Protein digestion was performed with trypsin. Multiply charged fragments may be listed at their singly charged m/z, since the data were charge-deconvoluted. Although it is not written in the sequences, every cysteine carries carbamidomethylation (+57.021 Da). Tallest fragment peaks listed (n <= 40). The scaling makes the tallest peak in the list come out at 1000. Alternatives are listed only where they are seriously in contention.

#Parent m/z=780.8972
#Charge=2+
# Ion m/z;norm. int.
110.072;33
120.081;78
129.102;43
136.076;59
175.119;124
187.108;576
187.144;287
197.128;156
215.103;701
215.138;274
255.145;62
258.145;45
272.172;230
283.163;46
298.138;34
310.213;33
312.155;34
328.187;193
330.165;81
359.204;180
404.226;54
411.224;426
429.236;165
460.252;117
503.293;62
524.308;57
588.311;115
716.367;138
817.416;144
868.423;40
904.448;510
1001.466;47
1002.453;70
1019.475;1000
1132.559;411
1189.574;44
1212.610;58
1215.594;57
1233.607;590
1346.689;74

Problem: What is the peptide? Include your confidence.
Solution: {"DVITIDSTQQTSPR": "very strong"}

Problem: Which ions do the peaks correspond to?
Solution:
175.119 y1
272.172 y2
359.204 y3
460.252 y4
588.311 y5
716.367 y6
817.416 y7
904.448 y8
1019.475 y9
1132.559 y10
1233.607 y11
1346.689 y12
215.103 b2
328.187 b3
429.236 b4
255.145 y2-NH3
1001.466 y9-H2O
1002.453 y9-NH3
1215.594 y11-H2O
411.224 b4-H2O
524.308 b5-H2O
187.108 a2
187.144 int. IT-CO
197.128 int. IT-H2O
215.138 int. IT
312.155 int. TID-H2O
330.165 int. TID

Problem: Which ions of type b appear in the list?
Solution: b2, b3 and b4.

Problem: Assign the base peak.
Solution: For m/z 1019.475, the assignment is y9: the last 9 residues (DSTQQTSPR), charge 1+.

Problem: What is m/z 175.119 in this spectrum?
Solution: The ion y1 accounts for m/z 175.119: the last residue (R), charge 1+.

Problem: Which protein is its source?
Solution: Muscle-specific protein 300 kDa isoform X1 (LOC118265080, A0A9R0F4L3, Spodoptera frugiperda), residues 14524 to 14537 (other genes whose proteins hold it: 1).